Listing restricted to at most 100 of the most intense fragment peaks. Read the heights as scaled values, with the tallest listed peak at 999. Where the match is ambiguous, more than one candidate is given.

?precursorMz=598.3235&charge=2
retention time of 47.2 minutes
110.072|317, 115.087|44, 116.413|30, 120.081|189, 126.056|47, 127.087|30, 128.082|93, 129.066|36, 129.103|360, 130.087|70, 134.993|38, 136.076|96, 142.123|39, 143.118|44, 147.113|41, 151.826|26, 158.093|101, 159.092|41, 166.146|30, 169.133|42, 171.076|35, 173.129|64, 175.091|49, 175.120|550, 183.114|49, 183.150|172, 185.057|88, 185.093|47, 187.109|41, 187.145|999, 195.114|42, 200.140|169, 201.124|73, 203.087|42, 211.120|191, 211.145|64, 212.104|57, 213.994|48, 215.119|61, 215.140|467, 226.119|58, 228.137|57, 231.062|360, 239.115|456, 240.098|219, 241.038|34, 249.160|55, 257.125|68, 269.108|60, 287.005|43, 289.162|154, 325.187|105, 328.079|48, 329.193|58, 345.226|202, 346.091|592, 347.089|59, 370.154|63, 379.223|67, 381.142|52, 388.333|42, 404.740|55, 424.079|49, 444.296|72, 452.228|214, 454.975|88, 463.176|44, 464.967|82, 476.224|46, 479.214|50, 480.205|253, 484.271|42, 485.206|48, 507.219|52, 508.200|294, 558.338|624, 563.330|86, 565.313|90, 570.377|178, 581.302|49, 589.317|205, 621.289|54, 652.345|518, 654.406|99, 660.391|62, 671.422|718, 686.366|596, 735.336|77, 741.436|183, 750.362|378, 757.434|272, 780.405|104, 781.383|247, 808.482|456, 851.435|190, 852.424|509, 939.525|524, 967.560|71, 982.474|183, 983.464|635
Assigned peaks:
- 110.072: imm. H
- 158.093: y1-NH3
- 175.120: y1
- 239.115: b2-H2O
- 240.098: b2-NH3
- 257.125: b2
- 345.226: y3
- 370.154: b3-H2O
- 404.740: y7^2
- 444.296: y4
- 507.219: b4-H2O
- 508.200: b4-NH3
- 558.338: y5
- 589.317: prec-H2O^2
- 621.289: b5-NH3
- 671.422: y6
- 808.482: y7
- 939.525: y8
Proposed sequence: QQMHLNVGLR
Confidence in the match: 0.99
Could also be: none
Chemical formula: C50H86N18O14S
Explained intensity: 31%
Source protein: Cytoplasmic dynein 1 heavy chain 1 (DYNC1H1, Q14204)
Location: 3197-3206
Neutral mass: 1194.632 Da
Order taken from the database: G8-L9

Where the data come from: Source organism: Homo sapiens. Fragmentation technique: HCD.